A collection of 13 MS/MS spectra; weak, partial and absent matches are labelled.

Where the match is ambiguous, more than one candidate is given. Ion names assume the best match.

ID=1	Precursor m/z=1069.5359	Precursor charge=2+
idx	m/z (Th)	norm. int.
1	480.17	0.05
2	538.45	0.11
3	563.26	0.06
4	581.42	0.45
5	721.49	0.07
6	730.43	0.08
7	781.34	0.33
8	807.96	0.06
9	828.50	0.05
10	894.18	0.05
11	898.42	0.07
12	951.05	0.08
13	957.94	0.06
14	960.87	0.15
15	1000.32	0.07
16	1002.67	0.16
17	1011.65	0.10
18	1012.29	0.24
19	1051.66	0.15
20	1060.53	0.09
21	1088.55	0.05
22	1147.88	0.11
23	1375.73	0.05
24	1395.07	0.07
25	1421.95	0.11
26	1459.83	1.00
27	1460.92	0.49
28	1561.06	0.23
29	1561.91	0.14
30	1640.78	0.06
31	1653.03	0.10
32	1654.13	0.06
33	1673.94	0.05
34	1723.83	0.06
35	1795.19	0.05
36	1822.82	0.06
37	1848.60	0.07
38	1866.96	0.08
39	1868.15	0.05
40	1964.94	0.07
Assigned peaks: 1147.88 -> y(12), 1459.83 -> y(15), 1561.06 -> y(16), 781.34 -> y(16) 2+, 1673.94 -> y(17), 894.18 -> y(18) 2+, 721.49 -> y(15)-H2O 2+, 581.42 -> b(6)-H3PO4, 1653.03 -> b(17)-H3PO4, 1795.19 -> b(19)-H3PO4, 1060.53 -> precursor-H2O 2+, 1460.92 -> y(15) M+1, 1561.91 -> y(16) M+1, 1654.13 -> b(17)-H3PO4 M+1
Sequences that fit:
1) AS(ph)LLLTPSQLM(ox)QSAAAAAAAR: 80%
2) ASLLLT(ph)PSQLM(ox)QSAAAAAAAR: 10%
These differ only in where the modification sits.

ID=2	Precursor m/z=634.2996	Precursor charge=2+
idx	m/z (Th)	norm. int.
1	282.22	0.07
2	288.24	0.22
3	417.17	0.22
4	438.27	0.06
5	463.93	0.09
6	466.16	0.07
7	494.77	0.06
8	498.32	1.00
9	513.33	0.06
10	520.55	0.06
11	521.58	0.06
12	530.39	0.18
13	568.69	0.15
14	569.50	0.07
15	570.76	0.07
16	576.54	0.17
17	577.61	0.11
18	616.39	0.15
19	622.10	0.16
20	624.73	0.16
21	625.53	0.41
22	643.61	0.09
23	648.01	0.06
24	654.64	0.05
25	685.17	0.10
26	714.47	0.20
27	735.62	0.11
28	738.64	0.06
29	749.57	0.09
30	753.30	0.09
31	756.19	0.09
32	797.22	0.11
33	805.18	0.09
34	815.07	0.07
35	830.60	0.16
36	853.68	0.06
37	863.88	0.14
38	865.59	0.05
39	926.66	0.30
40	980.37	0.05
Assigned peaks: 288.24 -> y(2), 417.17 -> y(3), 530.39 -> y(4), 643.61 -> y(5), 714.47 -> y(6), 926.66 -> y(8), 463.93 -> y(8) 2+, 980.37 -> b(9), 513.33 -> y(4)-NH3, 498.32 -> y(9)-H3PO4 2+, 753.30 -> b(8)-H3PO4, 625.53 -> precursor-H2O 2+
Sequences that fit:
1) SSS(ph)PDALLELR: 85%
2) S(ph)SSPDALLELR: 10%
3) SS(ph)SPDALLELR: 5%
These differ only in where the modification sits.
Mods: phosphorylation on S3 | Matched intensity: 52% | Order taken from the database: S1-S3, P4-D5, L10-R11

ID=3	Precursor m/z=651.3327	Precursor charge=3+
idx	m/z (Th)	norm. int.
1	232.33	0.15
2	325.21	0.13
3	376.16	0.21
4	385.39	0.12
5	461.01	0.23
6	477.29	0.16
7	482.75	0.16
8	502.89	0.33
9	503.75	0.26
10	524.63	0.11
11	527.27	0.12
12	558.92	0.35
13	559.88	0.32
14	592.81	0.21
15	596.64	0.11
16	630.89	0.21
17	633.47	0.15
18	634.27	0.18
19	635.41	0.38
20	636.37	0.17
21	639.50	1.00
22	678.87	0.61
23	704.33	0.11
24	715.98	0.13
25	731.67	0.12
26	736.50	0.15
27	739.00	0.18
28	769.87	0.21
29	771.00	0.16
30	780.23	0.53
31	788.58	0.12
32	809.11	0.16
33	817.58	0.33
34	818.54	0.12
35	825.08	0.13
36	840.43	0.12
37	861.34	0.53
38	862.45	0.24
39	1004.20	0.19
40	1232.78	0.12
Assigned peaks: 232.33 -> y(2), 376.16 -> y(4), 477.29 -> y(5), 635.41 -> y(7), 736.50 -> y(8), 502.89 -> b(11) 2+, 817.58 -> b(18) 2+, 861.34 -> b(19) 2+, 678.87 -> b(15)-H2O 2+, 780.23 -> b(17)-H2O 2+, 840.43 -> b(20)-H3PO4 2+, 636.37 -> y(7) M+1
Sequences that fit:
1) IS(ph)PSAAAAIAALVTGTTGSGR: 70%
2) ISPS(ph)AAAAIAALVTGTTGSGR: 20%
These differ only in where the modification sits.

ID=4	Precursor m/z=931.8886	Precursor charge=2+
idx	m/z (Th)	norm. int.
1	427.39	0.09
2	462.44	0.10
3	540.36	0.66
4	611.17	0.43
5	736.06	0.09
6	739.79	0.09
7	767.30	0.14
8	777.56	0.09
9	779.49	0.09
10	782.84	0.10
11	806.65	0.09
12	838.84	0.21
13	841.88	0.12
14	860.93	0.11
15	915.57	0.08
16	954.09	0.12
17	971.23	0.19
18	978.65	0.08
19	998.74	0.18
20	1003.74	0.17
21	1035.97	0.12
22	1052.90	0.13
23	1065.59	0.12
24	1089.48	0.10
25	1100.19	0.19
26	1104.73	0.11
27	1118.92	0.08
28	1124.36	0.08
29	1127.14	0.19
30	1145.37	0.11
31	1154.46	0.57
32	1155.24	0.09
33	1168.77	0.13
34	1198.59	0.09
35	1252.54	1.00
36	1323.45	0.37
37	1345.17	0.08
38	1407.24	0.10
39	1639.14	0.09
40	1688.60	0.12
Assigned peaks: 971.23 -> y(7), 1252.54 -> y(10), 1323.45 -> y(11), 427.39 -> b(4), 540.36 -> b(5), 611.17 -> b(6), 779.49 -> b(8), 1688.60 -> b(15), 954.09 -> y(7)-NH3, 1154.46 -> y(10)-H3PO4
Sequences that fit:
1) (ac)-AAQNLAPALS(ph)T(ph)GEDFR: 90%
Mods: acetylation on the N-terminus, phosphorylation on S10 and phosphorylation on T11 | Matched intensity: 51% | Order taken from the database: A1-N4, P7-A8, S10-F15

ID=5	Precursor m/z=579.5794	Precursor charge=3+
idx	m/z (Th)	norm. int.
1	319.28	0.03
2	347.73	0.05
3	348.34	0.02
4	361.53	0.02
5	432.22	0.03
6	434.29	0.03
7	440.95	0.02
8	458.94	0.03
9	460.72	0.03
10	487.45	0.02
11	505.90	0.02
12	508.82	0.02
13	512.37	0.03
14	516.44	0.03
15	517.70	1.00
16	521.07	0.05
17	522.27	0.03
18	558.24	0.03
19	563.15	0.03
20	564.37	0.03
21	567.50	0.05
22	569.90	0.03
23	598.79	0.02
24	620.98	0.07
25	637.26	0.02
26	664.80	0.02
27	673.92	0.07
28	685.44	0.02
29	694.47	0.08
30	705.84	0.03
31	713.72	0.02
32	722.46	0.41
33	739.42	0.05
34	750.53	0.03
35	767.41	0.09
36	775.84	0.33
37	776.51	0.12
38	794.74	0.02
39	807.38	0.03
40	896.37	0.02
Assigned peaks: 767.41 -> b(8)
Sequences that fit:
1) GLIGT(ph)SSATSNPNTT(ph)R: 20%
2) GLIGT(ph)SSATS(ph)NPNTTR: 15%
3) GLIGT(ph)SSATSNPNT(ph)TR: 15%
4) GLIGTS(ph)SATSNPNTT(ph)R: 10%
5) anything else: 40%
These differ only in where the modification sits.

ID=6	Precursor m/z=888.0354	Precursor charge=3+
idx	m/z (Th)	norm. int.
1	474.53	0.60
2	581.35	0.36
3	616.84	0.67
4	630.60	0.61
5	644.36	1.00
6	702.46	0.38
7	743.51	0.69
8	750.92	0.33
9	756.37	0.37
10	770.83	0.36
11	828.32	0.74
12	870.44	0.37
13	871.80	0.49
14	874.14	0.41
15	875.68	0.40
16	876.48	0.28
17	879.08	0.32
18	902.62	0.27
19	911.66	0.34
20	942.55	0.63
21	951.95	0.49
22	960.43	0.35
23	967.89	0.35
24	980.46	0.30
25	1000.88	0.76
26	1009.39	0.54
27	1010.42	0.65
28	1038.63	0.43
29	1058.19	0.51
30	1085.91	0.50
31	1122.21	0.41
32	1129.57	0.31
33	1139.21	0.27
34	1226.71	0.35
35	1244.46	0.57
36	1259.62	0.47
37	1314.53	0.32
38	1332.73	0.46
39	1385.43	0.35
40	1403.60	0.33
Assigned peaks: 474.53 -> y(4), 644.36 -> y(6), 743.51 -> y(7), 1259.62 -> y(11), 770.83 -> y(14) 2+, 828.32 -> y(16) 2+, 871.80 -> y(17) 2+, 1058.19 -> y(22) 2+, 1332.73 -> b(17), 1403.60 -> b(18), 702.46 -> b(18) 2+, 902.62 -> b(21) 2+, 960.43 -> b(22) 2+, 1038.63 -> b(24) 2+, 1244.46 -> b(28) 2+, 911.66 -> b(22)-H3PO4 2+, 1139.21 -> b(27)-H3PO4 2+
Sequences that fit:
1) SGSGDGSGDGSGSGGPLAS(ph)M(ox)SDVGLDALR: 50%
2) SGSGDGSGDGSGSGGPLASM(ox)S(ph)DVGLDALR: 40%
These differ only in where the modification sits.

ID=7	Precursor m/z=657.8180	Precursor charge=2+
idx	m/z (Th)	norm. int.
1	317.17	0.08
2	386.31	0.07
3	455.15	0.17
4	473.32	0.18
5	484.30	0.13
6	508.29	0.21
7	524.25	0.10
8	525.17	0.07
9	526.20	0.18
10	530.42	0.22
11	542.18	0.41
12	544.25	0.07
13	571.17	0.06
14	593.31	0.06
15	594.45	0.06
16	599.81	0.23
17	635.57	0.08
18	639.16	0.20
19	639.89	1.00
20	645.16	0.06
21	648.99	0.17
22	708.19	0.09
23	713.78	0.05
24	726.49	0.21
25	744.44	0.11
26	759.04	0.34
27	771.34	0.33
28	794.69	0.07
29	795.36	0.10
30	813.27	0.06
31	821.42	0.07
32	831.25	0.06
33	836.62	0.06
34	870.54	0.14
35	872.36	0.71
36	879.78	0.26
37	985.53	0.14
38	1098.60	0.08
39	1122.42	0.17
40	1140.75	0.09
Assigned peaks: 317.17 -> y(3), 484.30 -> y(4), 571.17 -> y(5), 771.34 -> y(7), 872.36 -> y(8), 985.53 -> y(9), 1098.60 -> y(10), 593.31 -> y(11) 2+, 544.25 -> b(5), 744.44 -> b(7), 386.31 -> y(4)-H3PO4, 473.32 -> y(5)-H3PO4, 526.20 -> b(5)-H2O, 726.49 -> b(7)-H2O, 648.99 -> precursor-H2O 2+
Sequences that fit:
1) ESLLTLSSS(ph)AAR: 80%
2) ESLLTLSS(ph)SAAR: 20%
These differ only in where the modification sits.

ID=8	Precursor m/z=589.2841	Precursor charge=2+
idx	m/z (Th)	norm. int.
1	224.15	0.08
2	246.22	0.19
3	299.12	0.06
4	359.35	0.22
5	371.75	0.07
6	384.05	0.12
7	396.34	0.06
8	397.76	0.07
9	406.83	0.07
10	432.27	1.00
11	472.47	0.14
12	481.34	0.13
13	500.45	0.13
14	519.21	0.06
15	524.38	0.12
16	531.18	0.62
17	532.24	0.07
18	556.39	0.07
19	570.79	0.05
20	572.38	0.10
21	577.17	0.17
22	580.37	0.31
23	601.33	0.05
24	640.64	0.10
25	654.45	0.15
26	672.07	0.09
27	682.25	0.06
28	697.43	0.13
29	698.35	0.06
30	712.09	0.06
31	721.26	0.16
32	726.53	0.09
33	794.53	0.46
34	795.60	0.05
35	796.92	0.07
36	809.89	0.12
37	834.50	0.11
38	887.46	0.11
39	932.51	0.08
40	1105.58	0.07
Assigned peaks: 246.22 -> y(2), 359.35 -> y(3), 472.47 -> y(4), 640.64 -> y(6), 697.43 -> y(7), 794.53 -> y(8), 397.76 -> y(8) 2+, 384.05 -> b(3), 932.51 -> b(9), 432.27 -> y(9)-H3PO4 2+, 721.26 -> b(8)-H3PO4, 834.50 -> b(9)-H3PO4, 481.34 -> b(4) or y(9) 2+, 580.37 -> precursor-H2O 2+, 698.35 -> y(7) M+1, 795.60 -> y(8) M+1
Sequences that fit:
1) DTS(ph)PGPALLAR: 95%
Mods: phosphorylation on S3 | Matched intensity: 56% | Order taken from the database: D1-S3, P6-A7, A10-R11

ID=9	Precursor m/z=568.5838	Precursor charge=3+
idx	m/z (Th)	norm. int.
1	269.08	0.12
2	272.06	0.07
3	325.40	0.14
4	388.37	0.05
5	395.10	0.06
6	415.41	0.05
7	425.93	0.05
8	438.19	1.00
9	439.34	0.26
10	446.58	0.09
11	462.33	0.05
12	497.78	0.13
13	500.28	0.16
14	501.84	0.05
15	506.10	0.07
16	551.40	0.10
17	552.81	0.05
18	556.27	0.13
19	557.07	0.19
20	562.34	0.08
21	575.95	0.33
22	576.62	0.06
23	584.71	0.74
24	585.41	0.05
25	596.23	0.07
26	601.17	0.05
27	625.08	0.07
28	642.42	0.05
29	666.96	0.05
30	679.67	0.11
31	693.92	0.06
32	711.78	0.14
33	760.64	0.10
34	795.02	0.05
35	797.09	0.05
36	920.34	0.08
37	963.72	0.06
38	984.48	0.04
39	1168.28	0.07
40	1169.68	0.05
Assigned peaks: 272.06 -> y(2), 269.08 -> y(4) 2+, 556.27 -> y(11) 2+, 760.64 -> y(15) 2+, 1168.28 -> b(13), 584.71 -> b(13) 2+, 438.19 -> y(4)-H3PO4, 711.78 -> y(15)-H3PO4 2+, 500.28 -> b(12)-H3PO4 2+, 575.95 -> b(13)-H2O 2+, 446.58 -> b(10)-H2O 2+ or b(10)-NH3 2+, 439.34 -> y(4)-H3PO4 M+1
Sequences that fit:
1) LAAVAS(ph)SASASTAPS(ph)PR: 35%
2) LAAVASS(ph)ASASTAPS(ph)PR: 30%
3) LAAVASSAS(ph)ASTAPS(ph)PR: 20%
4) anything else: 15%
These differ only in where the modification sits.

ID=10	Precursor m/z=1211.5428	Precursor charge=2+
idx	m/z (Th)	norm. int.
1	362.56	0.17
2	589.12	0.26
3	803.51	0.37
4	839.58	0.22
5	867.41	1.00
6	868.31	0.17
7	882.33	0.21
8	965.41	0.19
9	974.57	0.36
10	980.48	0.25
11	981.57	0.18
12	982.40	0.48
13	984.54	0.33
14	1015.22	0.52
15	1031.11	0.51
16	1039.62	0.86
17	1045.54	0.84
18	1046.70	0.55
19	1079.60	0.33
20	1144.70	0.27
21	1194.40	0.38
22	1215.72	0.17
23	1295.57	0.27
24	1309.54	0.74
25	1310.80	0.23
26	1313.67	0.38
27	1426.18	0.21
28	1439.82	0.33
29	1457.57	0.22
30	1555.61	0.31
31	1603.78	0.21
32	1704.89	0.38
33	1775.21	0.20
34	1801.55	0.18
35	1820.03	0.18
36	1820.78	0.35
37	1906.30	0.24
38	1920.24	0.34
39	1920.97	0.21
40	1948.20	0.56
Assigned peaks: 589.12 -> y(5), 867.41 -> y(7), 1309.54 -> y(11), 1704.89 -> y(14), 1820.03 -> y(15), 974.57 -> y(17) 2+, 1031.11 -> y(18) 2+, 1313.67 -> b(12), 1555.61 -> b(14), 965.41 -> y(17)-H2O 2+, 1039.62 -> y(19)-H3PO4 2+, 1215.72 -> b(12)-H3PO4, 1295.57 -> b(12)-H2O, 1457.57 -> b(14)-H3PO4, 980.48 -> y(8) or b(9)-H2O, 868.31 -> y(7) M+1
Sequences that fit:
1) FVDLGADS(ph)LDTVEIMM(ox)ALEEK: 65%
2) FVDLGADS(ph)LDTVEIM(ox)MALEEK: 30%
These differ only in where the modification sits.

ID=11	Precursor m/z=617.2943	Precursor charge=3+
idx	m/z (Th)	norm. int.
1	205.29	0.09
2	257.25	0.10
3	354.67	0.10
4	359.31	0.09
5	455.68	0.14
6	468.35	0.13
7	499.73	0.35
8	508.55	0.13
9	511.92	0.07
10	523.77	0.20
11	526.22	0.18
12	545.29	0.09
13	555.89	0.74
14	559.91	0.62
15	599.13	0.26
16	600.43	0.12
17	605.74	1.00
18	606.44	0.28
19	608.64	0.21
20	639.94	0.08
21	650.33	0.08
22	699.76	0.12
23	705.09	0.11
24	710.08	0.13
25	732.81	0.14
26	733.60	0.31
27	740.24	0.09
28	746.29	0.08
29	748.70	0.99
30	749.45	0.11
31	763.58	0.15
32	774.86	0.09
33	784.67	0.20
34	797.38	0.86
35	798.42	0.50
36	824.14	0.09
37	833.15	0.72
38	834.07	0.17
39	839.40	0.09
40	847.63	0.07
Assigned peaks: 455.68 -> y(8) 2+, 523.77 -> y(9) 2+, 499.73 -> y(13) 3+, 797.38 -> y(14) 2+, 833.15 -> y(15) 2+, 555.89 -> y(15) 3+, 639.94 -> b(12) 2+, 650.33 -> y(12)-H3PO4 2+, 257.25 -> b(3) or y(2)-NH3, 699.76 -> y(12) 2+ or y(13)-H3PO4 2+, 748.70 -> y(13) 2+ or y(14)-H3PO4 2+
Sequences that fit:
1) GQAPVS(ph)PSHISHNPSVR: 45%
2) GQAPVSPS(ph)HISHNPSVR: 30%
3) GQAPVSPSHISHNPS(ph)VR: 10%
4) GQAPVSPSHIS(ph)HNPSVR: 10%
These differ only in where the modification sits.

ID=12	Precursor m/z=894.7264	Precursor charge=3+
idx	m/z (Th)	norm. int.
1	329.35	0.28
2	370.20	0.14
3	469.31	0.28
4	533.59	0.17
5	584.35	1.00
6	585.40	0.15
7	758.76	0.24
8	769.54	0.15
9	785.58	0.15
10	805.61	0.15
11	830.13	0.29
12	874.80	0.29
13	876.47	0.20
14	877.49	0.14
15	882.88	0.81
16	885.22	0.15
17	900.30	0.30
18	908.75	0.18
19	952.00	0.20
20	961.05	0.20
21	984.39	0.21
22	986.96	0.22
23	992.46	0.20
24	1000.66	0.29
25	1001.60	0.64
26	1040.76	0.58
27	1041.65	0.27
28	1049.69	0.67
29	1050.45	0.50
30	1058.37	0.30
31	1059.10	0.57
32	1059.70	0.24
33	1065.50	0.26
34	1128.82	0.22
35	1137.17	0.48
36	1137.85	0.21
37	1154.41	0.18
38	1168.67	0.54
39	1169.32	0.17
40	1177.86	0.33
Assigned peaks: 329.35 -> y(3), 584.35 -> y(6), 769.54 -> y(8), 1065.50 -> y(12), 533.59 -> y(12) 2+, 1058.37 -> y(24) 2+, 1177.86 -> b(26) 2+, 961.05 -> y(23)-H3PO4 2+, 370.20 -> b(4)-H3PO4, 1128.82 -> b(26)-H3PO4 2+, 1168.67 -> b(26)-H2O 2+, 992.46 -> a(10), 469.31 -> b(5)-H3PO4 or y(5)-H2O, 908.75 -> b(21)-H3PO4 2+ or y(21) 2+, 585.40 -> y(6) M+1
Sequences that fit:
1) RS(ph)GSVPTTPGGTASGGS(ph)PGAAGQPGTPGR: 30%
2) RSGS(ph)VPTTPGGTASGGS(ph)PGAAGQPGTPGR: 20%
3) RS(ph)GSVPTT(ph)PGGTASGGSPGAAGQPGTPGR: 10%
4) RSGS(ph)VPTT(ph)PGGTASGGSPGAAGQPGTPGR: 5%
5) anything else: 35%
These differ only in where the modification sits.

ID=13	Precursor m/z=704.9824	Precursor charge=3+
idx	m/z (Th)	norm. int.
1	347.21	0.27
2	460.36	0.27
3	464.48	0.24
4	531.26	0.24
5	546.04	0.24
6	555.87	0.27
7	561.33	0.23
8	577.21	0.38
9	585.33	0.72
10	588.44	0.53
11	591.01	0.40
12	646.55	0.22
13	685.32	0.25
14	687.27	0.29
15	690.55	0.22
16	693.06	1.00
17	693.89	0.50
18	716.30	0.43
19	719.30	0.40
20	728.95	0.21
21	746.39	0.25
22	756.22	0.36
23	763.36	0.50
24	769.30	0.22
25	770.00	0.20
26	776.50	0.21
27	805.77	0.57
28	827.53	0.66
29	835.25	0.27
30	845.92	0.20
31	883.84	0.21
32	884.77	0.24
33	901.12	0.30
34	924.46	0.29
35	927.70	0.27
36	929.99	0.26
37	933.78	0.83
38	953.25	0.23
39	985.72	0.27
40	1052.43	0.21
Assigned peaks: 347.21 -> y(3), 460.36 -> y(4), 531.26 -> y(5), 588.44 -> y(6), 585.33 -> b(6), 763.36 -> b(16) 2+, 827.53 -> b(18) 2+, 883.84 -> b(19) 2+, 933.78 -> b(20) 2+, 835.25 -> b(19)-H3PO4 2+, 884.77 -> b(20)-H3PO4 2+, 924.46 -> b(20)-H2O 2+, 716.30 -> y(8) or y(16)-H3PO4 2+
Sequences that fit:
1) EAGEVVS(ph)EEEGGGSGAGALVTK: 85%
2) anything else: 15%
Mods: phosphorylation on S7 | Matched intensity: 39% | Order taken from the database: E1-V6, S7-A16, T21-K22

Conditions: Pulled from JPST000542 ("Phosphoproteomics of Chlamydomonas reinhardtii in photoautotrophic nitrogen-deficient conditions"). Digestion of the proteins employed trypsin. What were the spectra measured on? LTQ Orbitrap. The fragment scans are low resolution (about ±0.5 m/z).